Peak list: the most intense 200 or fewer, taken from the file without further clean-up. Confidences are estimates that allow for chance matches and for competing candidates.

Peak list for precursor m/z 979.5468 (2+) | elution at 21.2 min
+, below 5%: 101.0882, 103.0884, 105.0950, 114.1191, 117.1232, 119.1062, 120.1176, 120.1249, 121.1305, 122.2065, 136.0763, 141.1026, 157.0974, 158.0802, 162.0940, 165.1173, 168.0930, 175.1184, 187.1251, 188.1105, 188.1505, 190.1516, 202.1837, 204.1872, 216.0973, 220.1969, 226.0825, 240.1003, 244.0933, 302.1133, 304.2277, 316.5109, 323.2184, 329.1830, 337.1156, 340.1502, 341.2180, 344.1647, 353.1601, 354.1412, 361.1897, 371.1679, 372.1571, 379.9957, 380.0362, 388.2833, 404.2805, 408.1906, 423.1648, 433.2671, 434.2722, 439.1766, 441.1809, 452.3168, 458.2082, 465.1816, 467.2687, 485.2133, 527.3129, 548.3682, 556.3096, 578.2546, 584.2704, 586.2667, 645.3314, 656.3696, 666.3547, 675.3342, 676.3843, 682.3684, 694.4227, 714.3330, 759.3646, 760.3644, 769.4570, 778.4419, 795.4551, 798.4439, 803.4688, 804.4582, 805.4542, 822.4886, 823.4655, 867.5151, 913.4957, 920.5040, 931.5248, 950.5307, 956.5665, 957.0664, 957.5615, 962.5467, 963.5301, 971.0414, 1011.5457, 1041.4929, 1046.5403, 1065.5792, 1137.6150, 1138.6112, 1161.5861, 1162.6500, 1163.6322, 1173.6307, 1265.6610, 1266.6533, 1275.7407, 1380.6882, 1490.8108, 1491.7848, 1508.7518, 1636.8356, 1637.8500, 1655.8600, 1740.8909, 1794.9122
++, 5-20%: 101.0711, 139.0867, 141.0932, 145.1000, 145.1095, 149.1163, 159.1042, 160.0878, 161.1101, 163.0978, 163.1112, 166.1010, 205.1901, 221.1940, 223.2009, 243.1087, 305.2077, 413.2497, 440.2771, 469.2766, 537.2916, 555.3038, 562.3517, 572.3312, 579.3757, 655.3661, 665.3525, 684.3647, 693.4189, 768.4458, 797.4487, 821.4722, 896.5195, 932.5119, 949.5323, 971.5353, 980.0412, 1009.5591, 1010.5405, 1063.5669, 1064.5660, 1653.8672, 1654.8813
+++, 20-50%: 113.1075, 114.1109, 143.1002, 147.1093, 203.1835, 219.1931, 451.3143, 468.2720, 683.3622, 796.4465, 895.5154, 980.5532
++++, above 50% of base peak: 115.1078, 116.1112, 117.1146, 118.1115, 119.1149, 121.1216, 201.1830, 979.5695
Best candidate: (+304.21)-YSQLVNQQNQK(+304.21)
Chance of being right: 99%
Calculated monoisotopic mass: 1957.0842 Da
Precursor error: -2.7 ppm
Intensity explained: 61%
Bond coverage: 10 of 10
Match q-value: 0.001
Protein match: NADH-dependent glutamate synthase large subunit (gltB, B0JQB9)
Protein positions: 834-844
Precursor neutral mass: 1957.079 Da
Stretches of unproven order: none
Assigned peaks:
451.3143,y1
579.3757,y2
693.4189,y3
821.4722,y4
949.5323,y5
1063.5669,y6
1162.6500,y7
1275.7407,y8
1490.8108,y10
468.2720,b1
555.3038,b2
683.3622,b3
796.4465,b4
895.5154,b5
1009.5591,b6
1137.6150,b7
1265.6610,b8
562.3517,y2-NH3
676.3843,y3-NH3
803.4688,y4-H2O
804.4582,y4-NH3
932.5119,y5-NH3
1046.5403,y6-NH3
537.2916,b2-H2O
665.3525,b3-H2O
778.4419,b4-H2O
440.2771,a1
527.3129,a2
655.3661,a3
768.4458,a4
867.5151,a5
971.0414,prec-NH3²⁺
329.1830,SQL internal
341.2180,QLV internal
371.1679,NQQ internal
101.0711,Imm-Q
136.0763,Imm-Y
113.1075,reporter
114.1109,reporter
114.1191,reporter
115.1078,reporter
116.1112,reporter
117.1146,reporter
118.1115,reporter
119.1062,reporter
119.1149,reporter
120.1176,reporter
121.1216,reporter
452.3168,y1+i
469.2766,b1+i
556.3096,b2+i
656.3696,a3+i
666.3547,b3-H2O+i
684.3647,b3+i
694.4227,y3+i
797.4487,b4+i
805.4542,y4-NH3+i
896.5195,b5+i
950.5307,y5+i
971.5353,prec-NH3²⁺+i
1064.5660,y6+i
1138.6112,b7+i
1266.6533,b8+i

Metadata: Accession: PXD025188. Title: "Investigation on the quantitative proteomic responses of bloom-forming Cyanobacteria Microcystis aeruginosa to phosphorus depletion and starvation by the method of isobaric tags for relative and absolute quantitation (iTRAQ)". The origin of the sample is Microcystis aeruginosa. Cells ground in liquid nitrogen, TCA/acetone precipitation, SDT lysis, FASP trypsin digestion, 8-plex iTRAQ labelling, pooled, SCX fractionation into 15 fractions, C18 nanoLC-MS/MS (60 min) on Q Exactive, positive mode, top-10 HCD. Sample details: strain: FACHB-905; material: cells; medium: BG-11 with varied phosphorus; time: 7 days; mixed conditions: phosphorus 5.4 mg/L (2 replicates), 0.054 mg/L (3 replicates), 0 mg/L (3 replicates); fraction: SCX fraction 7. The digest was prepared with trypsin. Instrument and fragmentation method: Q Exactive HF, HCD.